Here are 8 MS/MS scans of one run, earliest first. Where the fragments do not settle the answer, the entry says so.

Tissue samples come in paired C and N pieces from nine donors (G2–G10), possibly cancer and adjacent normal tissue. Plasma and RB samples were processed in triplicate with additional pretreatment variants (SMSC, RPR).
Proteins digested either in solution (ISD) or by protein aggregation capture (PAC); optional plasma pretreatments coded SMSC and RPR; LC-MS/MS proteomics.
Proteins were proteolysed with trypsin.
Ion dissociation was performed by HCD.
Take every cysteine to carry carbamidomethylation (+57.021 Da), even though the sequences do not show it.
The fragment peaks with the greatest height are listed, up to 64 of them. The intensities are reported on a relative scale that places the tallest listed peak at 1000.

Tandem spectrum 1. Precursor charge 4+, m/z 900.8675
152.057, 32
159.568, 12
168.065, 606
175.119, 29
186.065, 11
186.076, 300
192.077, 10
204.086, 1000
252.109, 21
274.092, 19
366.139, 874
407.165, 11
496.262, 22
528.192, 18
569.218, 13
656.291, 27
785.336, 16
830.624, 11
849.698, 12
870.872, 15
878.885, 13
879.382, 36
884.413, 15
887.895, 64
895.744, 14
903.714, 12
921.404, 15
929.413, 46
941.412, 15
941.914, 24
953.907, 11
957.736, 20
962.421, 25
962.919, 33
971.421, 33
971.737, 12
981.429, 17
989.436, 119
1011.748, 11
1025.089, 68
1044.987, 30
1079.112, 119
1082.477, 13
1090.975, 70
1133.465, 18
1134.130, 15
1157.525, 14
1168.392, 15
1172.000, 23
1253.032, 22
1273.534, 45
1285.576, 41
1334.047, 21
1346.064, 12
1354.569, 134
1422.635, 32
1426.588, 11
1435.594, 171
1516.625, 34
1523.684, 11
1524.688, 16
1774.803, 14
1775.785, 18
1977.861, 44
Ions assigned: ox HexNAc-2H2O 168.07 | y1 175.12 | ox HexNAc-H2O 186.08 | ox HexNAc 204.09 | b2 252.11 | ox HexHexNAc 366.14 | y4 496.26 | ox Hex2HexNAc 528.19 | y5 656.29 | y6 785.34 | Y0(2+) 887.90 | Y1(2+) 989.44 | Y2(2+) 1090.98 | y9 1157.53 | Y3(2+) 1172.00 | Y4(2+) 1253.03 | y11 1285.58 | Y5(2+) 1334.05 | y12 1422.64 | y13 1523.68 | y13+i 1524.69 | Y1 1977.86
Best hit: N(HexNAc5Hex5)HTHGACLVECPSHR [probable, 90%]
Theoretical neutral mass: 3599.4397 Da
Backbone bonds with an ion: 8 of 14
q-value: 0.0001

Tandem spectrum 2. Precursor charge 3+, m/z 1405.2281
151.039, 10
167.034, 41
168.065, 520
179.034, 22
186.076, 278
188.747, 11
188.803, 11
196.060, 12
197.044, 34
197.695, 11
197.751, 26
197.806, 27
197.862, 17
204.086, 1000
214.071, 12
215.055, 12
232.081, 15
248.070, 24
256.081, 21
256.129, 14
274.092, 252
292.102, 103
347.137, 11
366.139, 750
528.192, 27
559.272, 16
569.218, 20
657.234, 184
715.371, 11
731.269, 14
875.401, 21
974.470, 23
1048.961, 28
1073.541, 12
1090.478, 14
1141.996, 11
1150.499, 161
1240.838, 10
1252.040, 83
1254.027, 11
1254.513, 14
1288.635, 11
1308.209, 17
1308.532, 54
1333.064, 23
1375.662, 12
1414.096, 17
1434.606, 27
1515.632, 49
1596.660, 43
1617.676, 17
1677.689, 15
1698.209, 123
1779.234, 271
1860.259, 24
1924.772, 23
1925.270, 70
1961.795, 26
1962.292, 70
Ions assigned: ox HexNAc-2H2O 168.07 | ox HexNAc-H2O 186.08 | ox HexNAc 204.09 | b2 248.07 | ox NeuAc-H2O 274.09 | ox NeuAc 292.10 | b3 347.14 | ox HexHexNAc 366.14 | ox Hex2HexNAc 528.19 | y5 559.27 | ox HexHexNAcNeuAc 657.23 | y6 715.37 | y7 875.40 | y8 974.47 | Y0(2+) 1048.96 | y9 1073.54 | Y1(2+) 1150.50 | Y2(2+) 1252.04 | y11 1288.64 | Y3(2+) 1333.06 | y12 1375.66 | Y4(2+) 1414.10
Best hit: SCVCTN(HexNAc5Hex5NeuAc1)SSQVVCRPEEGK [probable, 90%]
Theoretical neutral mass: 4212.6649 Da
Backbone bonds with an ion: 9 of 17
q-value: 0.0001

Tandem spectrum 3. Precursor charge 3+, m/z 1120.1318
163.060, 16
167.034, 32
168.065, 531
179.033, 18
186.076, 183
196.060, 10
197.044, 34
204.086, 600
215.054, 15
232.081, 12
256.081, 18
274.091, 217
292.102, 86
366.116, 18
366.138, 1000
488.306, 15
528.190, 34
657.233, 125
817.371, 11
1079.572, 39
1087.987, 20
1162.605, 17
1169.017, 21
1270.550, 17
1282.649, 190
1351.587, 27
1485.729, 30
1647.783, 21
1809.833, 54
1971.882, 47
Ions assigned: none
Best hit: no peptide assigned

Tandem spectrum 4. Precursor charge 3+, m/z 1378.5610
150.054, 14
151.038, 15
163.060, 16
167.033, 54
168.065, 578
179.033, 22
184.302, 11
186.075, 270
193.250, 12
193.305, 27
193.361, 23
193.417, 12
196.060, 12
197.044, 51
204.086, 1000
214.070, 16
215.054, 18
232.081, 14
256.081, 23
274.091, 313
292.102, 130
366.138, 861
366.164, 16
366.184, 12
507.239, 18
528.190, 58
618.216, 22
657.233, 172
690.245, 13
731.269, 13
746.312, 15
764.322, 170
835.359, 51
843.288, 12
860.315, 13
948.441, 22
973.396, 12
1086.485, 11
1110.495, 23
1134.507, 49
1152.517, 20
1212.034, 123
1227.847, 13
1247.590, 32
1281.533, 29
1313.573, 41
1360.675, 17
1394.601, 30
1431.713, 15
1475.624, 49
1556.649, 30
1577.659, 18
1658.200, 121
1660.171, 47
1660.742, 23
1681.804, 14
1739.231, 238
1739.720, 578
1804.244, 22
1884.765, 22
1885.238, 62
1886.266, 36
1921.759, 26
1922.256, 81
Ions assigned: ox HexNAc-2H2O 168.07 | ox HexNAc-H2O 186.08 | ox HexNAc 204.09 | ox NeuAc-H2O 274.09 | ox NeuAc 292.10 | ox HexHexNAc 366.14 | y5 507.24 | ox Hex2HexNAc 528.19 | int. PCGSTD 618.22 | ox HexHexNAcNeuAc 657.23 | y7-H2O 746.31 | y7 764.32 | y8 835.36 | b8-NH3 843.29 | b8 860.32 | y9 948.44 | b9 973.40 | b10 1086.49 | Y0(2+) 1110.50 | y11 1134.51 | Y1(2+) 1212.03 | y12 1247.59 | Y2(2+) 1313.57 | y13 1360.68 | Y3(2+) 1394.60 | y14 1431.71 | Y4(2+) 1475.62 | Y5(2+) 1556.65 | y16 1681.80
Best hit: GDHN(HexNAc4Hex5NeuAc1)DSYALLGELAPCGSTDK [probable, 90%]
Theoretical neutral mass: 4132.6571 Da
Backbone bonds with an ion: 9 of 20
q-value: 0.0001

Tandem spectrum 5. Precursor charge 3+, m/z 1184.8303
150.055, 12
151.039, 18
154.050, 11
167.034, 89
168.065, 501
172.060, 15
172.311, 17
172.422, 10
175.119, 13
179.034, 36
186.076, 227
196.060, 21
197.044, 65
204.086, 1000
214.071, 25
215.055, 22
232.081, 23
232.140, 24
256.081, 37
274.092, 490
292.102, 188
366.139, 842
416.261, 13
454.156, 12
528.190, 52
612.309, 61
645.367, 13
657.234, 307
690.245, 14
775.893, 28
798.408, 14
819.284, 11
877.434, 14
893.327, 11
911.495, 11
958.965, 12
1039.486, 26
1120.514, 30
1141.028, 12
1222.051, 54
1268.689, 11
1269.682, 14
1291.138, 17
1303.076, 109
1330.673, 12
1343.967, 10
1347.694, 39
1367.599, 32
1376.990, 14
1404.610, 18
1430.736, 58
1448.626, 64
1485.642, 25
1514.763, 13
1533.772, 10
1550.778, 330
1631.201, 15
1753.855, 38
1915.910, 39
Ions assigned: ox HexNAc-2H2O 168.07 | y1 175.12 | ox HexNAc-H2O 186.08 | ox HexNAc 204.09 | y2 232.14 | ox NeuAc-H2O 274.09 | ox NeuAc 292.10 | ox HexHexNAc 366.14 | y4 416.26 | ox Hex2HexNAc 528.19 | y6 645.37 | ox HexHexNAcNeuAc 657.23 | Y1(2+) 775.89 | Y2(2+) 877.43 | Y4(2+) 1039.49 | Y5(2+) 1120.51 | Y0 1347.69 | Y1 1550.78 | Y2 1753.86 | Y3 1915.91
Best hit: ALGFEN(HexNAc4Hex5NeuAc2)ATQALGR [probable, 90%]
Theoretical neutral mass: 3551.4667 Da
Backbone bonds with an ion: 4 of 12
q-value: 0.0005

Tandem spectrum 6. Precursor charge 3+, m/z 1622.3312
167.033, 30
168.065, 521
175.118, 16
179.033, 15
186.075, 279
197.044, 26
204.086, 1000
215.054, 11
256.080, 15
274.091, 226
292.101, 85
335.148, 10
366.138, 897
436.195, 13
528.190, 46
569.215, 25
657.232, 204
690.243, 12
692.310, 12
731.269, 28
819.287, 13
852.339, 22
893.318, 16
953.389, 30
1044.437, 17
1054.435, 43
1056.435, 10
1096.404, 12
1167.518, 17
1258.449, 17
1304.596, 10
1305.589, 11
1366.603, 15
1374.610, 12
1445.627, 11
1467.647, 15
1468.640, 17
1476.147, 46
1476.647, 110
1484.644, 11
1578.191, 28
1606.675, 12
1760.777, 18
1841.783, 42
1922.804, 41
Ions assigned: ox HexNAc-2H2O 168.07 | y1 175.12 | ox HexNAc-H2O 186.08 | ox HexNAc 204.09 | ox NeuAc-H2O 274.09 | ox NeuAc 292.10 | y2 335.15 | ox HexHexNAc 366.14 | y3 436.20 | ox Hex2HexNAc 528.19 | ox HexHexNAcNeuAc 657.23 | y5 692.31 | y6 852.34 | y7 953.39 | b10 1044.44 | y8 1054.44 | y9 1167.52 | b12 1304.60 | b12+i 1305.59 | Y0(2+) 1374.61 | b13 1467.65 | b13+i 1468.64 | Y1(2+) 1476.15 | Y1(2+)+i 1476.65
Best hit: DVGSCPNSQVFLYN(HexNAc5Hex5NeuAc1)LTTCQQTCR [probable, 90%]
Theoretical neutral mass: 4863.9666 Da
Backbone bonds with an ion: 11 of 22
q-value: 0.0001

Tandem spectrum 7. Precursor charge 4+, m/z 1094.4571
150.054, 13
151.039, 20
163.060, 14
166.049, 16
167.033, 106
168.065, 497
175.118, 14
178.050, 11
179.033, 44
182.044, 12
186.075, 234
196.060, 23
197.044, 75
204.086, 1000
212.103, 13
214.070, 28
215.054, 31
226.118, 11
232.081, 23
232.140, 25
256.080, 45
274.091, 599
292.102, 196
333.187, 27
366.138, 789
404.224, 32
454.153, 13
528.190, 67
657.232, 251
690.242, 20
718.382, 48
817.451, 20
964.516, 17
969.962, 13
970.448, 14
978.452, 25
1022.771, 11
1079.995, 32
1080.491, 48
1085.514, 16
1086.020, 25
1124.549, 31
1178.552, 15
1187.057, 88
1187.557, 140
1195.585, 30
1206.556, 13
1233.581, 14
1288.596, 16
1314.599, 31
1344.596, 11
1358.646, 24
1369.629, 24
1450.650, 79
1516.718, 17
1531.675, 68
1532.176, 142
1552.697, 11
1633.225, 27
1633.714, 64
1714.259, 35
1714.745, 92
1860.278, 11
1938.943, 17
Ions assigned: ox HexNAc-2H2O 168.07 | y1 175.12 | ox HexNAc-H2O 186.08 | ox HexNAc 204.09 | int. PN 212.10 | y2 232.14 | ox NeuAc-H2O 274.09 | ox NeuAc 292.10 | y3 333.19 | ox HexHexNAc 366.14 | y4 404.22 | ox Hex2HexNAc 528.19 | ox HexHexNAcNeuAc 657.23 | y7 718.38 | y8 817.45 | y9 964.52 | y18(2+) 978.45 | Y0(2+) 1085.51 | Y0(2+)+i 1086.02 | y10 1124.55 | y11-NH3 1178.55 | Y1(2+) 1187.06 | Y1(2+)+i 1187.56 | y11 1195.59 | Y2(2+) 1288.60 | y12 1358.65 | Y3(2+) 1369.63 | Y4(2+) 1450.65 | y14 1516.72 | Y5(2+) 1531.68 | Y5(2+)+i 1532.18
Best hit: ITPNNN(HexNAc4Hex5NeuAc2)GTYACFVSNLATGR [probable, 90%]
Theoretical neutral mass: 4373.7997 Da
Backbone bonds with an ion: 12 of 19
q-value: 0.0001

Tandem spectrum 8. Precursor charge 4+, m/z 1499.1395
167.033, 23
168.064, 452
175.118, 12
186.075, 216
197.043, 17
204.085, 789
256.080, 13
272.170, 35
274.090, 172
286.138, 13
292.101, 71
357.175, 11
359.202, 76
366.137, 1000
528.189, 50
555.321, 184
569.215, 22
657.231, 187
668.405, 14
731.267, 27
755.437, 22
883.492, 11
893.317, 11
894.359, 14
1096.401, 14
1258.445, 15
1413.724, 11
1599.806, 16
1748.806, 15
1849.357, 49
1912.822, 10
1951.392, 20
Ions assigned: none
Best hit: unassigned